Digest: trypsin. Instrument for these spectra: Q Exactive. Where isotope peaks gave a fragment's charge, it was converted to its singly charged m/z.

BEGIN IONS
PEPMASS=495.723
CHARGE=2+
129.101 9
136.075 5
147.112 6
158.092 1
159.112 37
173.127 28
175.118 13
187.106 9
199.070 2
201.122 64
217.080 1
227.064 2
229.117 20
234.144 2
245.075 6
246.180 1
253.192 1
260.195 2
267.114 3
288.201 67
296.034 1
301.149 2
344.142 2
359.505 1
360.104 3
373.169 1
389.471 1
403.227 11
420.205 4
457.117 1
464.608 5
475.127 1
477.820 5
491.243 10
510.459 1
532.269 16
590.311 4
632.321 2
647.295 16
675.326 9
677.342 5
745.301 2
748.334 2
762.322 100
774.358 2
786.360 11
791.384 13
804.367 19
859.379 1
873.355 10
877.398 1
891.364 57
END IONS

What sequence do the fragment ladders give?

With m/z 495.723 and charge 2+, the precursor has a neutral mass of 989.431 Da.

y series read C-terminus first; origin at water plus a proton (19.018):
y1 175.118: +156.100 = R
y2 288.201: +113.083 = L/I
y3 403.227: +115.026 = D
y4 532.269: +129.042 = E
y5 647.295: +115.026 = D
y6 762.322: +115.027 = D
y7 891.364: +129.042 = E
End of the y ladder to MH+: 99.07 = V

b ladder, starting at 1.007 for a proton, read from the N-terminus:
b2 229.117: +228.110 = a mass that would fit D + L/I, or E + V, or M + P
b3 344.142: +115.025 = D

The peptide in the match is VEDDEDLR, at 989.430 Da by calculation. Note that the steps do not separate L from I.

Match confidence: 99%
Fragment ions: 158.09 y_1-17, 175.12 y_1, 201.12 a_2, 217.08 internal ED-28, 227.06 internal ED-18, 229.12 b_2, 245.08 internal ED, 288.20 y_2, 344.14 b_3, 360.10 internal EDD, 403.23 y_3, 475.13 internal DDED, 532.27 y_4, 647.30 y_5, 745.30 y_6-17, 762.32 y_6, 873.36 y_7-18, 891.36 y_7